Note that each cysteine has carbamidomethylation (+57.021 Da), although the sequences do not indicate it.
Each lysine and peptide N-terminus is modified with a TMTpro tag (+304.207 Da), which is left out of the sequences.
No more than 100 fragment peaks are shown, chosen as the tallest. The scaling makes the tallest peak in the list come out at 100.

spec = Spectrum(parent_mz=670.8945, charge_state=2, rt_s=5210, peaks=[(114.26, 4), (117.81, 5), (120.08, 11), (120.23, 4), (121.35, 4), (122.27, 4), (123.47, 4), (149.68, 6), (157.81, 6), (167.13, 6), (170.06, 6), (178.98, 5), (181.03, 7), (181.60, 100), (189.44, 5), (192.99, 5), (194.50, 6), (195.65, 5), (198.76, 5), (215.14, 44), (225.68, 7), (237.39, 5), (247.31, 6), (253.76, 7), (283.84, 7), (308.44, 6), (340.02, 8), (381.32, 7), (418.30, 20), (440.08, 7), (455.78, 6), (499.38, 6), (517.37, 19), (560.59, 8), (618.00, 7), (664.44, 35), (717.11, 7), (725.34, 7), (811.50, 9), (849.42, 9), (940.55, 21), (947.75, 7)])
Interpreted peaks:
215.14: y2 +PV
418.30: b1 +L
517.37: b2 +V
664.44: b3 +F
811.50: b4 +F
940.55: b5 +E
120.08: immonium F
Call: LVFFEVSPV
Confidence: very strong, 99%
Next best: none
Modifications: only the fixed ones | Monoisotopic mass: 1339.7712 Da | Precursor error: +2.4 ppm | Organism: Mus musculus | Neutral mass: 1339.774 Da

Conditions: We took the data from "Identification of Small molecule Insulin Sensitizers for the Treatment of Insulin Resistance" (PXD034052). The sample derives from Mus musculus. Recorded for this sample: multiplex: pooled TMTpro-16plex channels of mixed experimental conditions. The digest was prepared with trypsin. The fragmentation method was HCD, and the measurements were made on Orbitrap Eclipse.